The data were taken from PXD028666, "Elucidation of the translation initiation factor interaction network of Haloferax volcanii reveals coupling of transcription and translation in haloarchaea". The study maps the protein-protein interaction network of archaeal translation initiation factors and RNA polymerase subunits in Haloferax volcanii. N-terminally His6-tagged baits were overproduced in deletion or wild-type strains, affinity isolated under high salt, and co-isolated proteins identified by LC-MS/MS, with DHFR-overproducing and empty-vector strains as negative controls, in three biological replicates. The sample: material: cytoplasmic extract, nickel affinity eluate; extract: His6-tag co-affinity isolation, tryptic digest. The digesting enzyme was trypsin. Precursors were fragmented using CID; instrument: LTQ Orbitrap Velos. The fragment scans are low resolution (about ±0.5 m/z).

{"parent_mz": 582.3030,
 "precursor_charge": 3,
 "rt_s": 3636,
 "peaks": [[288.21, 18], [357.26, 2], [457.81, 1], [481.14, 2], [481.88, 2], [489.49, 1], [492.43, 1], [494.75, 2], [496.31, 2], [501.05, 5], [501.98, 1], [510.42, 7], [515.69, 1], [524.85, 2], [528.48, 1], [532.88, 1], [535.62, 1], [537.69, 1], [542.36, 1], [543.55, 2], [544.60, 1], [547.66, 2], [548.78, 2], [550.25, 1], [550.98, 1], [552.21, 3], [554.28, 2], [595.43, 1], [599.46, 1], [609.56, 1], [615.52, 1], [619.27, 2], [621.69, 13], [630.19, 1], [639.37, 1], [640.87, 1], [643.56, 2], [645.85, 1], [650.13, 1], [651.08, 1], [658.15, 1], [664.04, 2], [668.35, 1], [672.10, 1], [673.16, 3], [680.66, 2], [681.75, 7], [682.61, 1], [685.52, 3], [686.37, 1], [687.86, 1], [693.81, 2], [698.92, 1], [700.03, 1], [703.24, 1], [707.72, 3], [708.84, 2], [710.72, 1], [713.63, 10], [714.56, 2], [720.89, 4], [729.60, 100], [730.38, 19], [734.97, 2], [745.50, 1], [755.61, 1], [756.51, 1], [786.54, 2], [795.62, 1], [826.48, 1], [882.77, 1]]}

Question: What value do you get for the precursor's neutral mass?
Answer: First m/z − 1.00728, then × 3: 1743.887 Da.

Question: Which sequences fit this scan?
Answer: TDAASLADRVREGDLR (almost certain, 99%)

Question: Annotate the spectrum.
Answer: 288.21 y2 or b3 | 510.42 y14^3 | 548.78 y15^3 | 693.81 y12^2 | 729.60 y13^2 or b14^2

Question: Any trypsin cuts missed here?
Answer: 2: after R9 and R11.

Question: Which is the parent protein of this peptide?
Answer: 3-hydroxy-3-methylglutaryl-coenzyme A reductase (hmgA, Q59468), residues 2 to 17.

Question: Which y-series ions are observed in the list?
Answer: y12, y14 and y15.